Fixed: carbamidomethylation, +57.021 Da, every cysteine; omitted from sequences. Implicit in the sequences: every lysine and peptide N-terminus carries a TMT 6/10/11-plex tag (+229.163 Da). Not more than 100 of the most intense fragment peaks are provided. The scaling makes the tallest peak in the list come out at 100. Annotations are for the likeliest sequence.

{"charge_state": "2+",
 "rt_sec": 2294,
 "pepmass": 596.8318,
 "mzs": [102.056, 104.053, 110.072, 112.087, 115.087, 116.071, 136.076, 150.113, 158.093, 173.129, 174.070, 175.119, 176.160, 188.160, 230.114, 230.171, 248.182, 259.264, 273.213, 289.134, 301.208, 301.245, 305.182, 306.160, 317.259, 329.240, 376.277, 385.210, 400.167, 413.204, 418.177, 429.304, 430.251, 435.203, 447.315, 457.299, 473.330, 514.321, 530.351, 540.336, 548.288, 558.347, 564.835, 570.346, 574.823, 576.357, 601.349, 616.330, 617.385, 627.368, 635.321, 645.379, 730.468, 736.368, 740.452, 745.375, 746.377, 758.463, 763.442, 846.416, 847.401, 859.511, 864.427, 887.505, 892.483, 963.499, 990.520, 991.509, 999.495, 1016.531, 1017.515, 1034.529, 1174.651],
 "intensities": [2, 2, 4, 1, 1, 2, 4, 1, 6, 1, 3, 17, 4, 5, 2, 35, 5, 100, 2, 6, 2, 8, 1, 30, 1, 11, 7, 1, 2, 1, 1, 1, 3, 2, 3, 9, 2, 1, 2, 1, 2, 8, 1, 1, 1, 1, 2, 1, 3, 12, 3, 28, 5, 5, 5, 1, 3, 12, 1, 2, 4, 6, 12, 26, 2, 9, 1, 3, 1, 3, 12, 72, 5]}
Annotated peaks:
mz,ion
102.056,E immonium
104.053,M immonium
112.087,R-NH3 immonium
158.093,y1-NH3
175.119,y1
230.171,intact tag
289.134,y2-NH3
301.245,a1
306.160,y2
329.240,b1
418.177,y3-NH3
429.304,a2
435.203,y3
457.299,b2
530.351,a3
540.336,b3-H2O
548.288,y4
558.347,b3
617.385,a4
627.368,b4-H2O
635.321,y5
645.379,b4
730.468,a5
736.368,y6
740.452,b5-H2O
758.463,b5
846.416,y7-H2O
847.401,y7-NH3
859.511,a6
864.427,y7
887.505,b6
Candidate peptides:
- VQTSIEMR - confident
Mods: only the fixed ones
Molecular formula: C47[13C]4H90N13[15N]O16S
Theoretical neutral mass: 1191.6484 Da
Error: +0.5 ppm
Protein match: Uridylate kinase (pyrH, O31749)
Residues: 101-108
Taxon: Bacillus subtilis
Neutral mass: 1191.649 Da
Residues the ladder does not order: none

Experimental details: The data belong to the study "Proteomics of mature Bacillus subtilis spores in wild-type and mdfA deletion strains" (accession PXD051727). The material is from Bacillus subtilis PY79. Experimental condition: strain: PY79; material: mature spores; extract: high pH reversed-phase peptide fraction; fraction: 3. Digest: trypsin. Spectra were acquired on Orbitrap Fusion.